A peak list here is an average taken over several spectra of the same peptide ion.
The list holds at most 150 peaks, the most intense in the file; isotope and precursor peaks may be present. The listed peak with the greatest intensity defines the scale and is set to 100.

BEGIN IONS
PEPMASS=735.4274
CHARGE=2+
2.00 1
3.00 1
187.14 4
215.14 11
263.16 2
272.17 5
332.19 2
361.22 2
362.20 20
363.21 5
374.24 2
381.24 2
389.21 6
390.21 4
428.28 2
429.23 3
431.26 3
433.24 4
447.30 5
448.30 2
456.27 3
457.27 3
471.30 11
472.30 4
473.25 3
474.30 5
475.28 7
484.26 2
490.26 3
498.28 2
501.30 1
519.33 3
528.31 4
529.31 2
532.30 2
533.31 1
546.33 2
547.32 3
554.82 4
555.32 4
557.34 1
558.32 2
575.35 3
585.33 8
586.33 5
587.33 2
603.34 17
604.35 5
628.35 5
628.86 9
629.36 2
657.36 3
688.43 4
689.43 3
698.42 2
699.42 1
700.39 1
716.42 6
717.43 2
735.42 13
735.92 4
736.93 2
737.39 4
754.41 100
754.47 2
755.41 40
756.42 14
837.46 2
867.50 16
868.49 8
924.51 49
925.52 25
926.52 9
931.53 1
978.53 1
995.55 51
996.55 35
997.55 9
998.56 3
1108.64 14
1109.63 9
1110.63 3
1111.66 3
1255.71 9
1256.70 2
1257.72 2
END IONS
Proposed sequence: TLFIAGLPADAKPR (confident, 99%)
Mods: none; Elemental formula: C68H112N18O18; Monoisotopic mass: 1468.8402 Da; Bonds covered: 10 of 13
Ion assignments:
m/z 272.17: y2
m/z 471.30: y4
m/z 586.33: y5
m/z 657.36: y6
m/z 754.41: y7
m/z 867.50: y8
m/z 924.51: y9
m/z 995.55: y10
m/z 498.28: y10^2+
m/z 1108.64: y11
m/z 554.82: y11^2+
m/z 1255.71: y12
m/z 628.35: y12^2+
m/z 215.14: b2
m/z 362.20: b3
m/z 475.28: b4
m/z 546.33: b5
m/z 603.34: b6
m/z 716.42: b7
m/z 737.39: y7-NH3
m/z 978.53: y10-NH3
m/z 457.27: b4-H2O
m/z 528.31: b5-H2O
m/z 585.33: b6-H2O
m/z 698.42: b7-H2O
m/z 187.14: a2
m/z 447.30: a4
m/z 575.35: a6
m/z 688.43: a7
m/z 735.42: precursor^2+
m/z 374.24: int. LFI
m/z 389.21: int. FIAG
m/z 363.21: b3 13C
m/z 448.30: a4 13C
m/z 472.30: y4 13C
m/z 529.31: b5-H2O 13C
m/z 555.32: y11^2+ 13C
m/z 587.33: y5 13C
m/z 604.35: b6 13C
m/z 689.43: a7 13C
m/z 699.42: b7-H2O 13C
m/z 717.43: b7 13C
m/z 735.92: precursor^2+ 13C
m/z 755.41: y7 13C
m/z 756.42: y7 13C2
m/z 868.49: y8 13C
m/z 925.52: y9 13C
m/z 926.52: y9 13C2
m/z 996.55: y10 13C
m/z 997.55: y10 13C2
m/z 998.56: y10 13C3
m/z 1109.63: y11 13C
m/z 1110.63: y11 13C2
m/z 1256.70: y12 13C
m/z 1257.72: y12 13C2

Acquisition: The biological material was derived from Zea mays. Fragmentation = CID.